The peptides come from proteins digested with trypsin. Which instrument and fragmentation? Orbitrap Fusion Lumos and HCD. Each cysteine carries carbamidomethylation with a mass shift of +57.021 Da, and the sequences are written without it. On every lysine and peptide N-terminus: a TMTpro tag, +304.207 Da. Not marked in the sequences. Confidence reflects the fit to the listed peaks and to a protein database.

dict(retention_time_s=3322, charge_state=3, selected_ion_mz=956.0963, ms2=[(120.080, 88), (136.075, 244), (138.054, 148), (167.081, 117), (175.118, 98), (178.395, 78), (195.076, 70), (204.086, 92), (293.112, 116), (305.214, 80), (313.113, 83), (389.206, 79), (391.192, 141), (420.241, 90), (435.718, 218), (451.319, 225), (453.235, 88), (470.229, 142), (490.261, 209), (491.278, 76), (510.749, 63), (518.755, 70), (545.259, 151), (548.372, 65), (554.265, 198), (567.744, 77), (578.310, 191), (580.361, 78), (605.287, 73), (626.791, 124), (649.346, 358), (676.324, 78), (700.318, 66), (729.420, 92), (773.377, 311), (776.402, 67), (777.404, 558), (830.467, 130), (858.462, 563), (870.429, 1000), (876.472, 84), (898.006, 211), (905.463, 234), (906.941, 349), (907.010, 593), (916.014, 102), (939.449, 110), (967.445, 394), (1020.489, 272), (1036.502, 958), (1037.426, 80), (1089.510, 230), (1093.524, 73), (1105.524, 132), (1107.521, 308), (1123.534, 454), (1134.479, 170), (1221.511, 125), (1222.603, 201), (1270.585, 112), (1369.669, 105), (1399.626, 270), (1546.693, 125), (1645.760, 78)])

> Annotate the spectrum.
{"120.08": "immonium F", "136.08": "immonium Y", "175.12": "y1", "293.11": "int. YE", "305.21": "whole tag", "391.19": "y3", "420.24": "b1", "435.72": "y8^2", "470.23": "y9-H3PO4^2", "490.26": "y4", "491.28": "b2", "518.76": "y10-H3PO4^2", "567.74": "y10^2", "578.31": "b3", "605.29": "y5", "649.35": "b4", "676.32": "y6", "773.38": "y7", "777.40": "b5", "870.43": "y8", "905.46": "b6", "939.45": "y9-H3PO4", "1020.49": "b7", "1036.50": "y10-H3PO4", "1037.43": "y9", "1089.51": "b8-H2O", "1107.52": "b8", "1123.53": "y11-H3PO4", "1134.48": "y10", "1221.51": "y11", "1222.60": "y12-H3PO4", "1270.59": "b9", "1369.67": "y13-H3PO4", "1399.63": "b10", "1546.69": "b11", "1645.76": "b12"}

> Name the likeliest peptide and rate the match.
DASAQQDSYEFVSPS[Phospho]PPADVSER
Estimated probability: 99%
Runners-up: none

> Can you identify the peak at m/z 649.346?
Peak m/z 649.346 -> b4: the first 4 residues (DASA), charge 1+.

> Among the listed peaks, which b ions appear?
b1, b2, b3, b4, b5, b6, b7, b8, b9, b10, b11 and b12.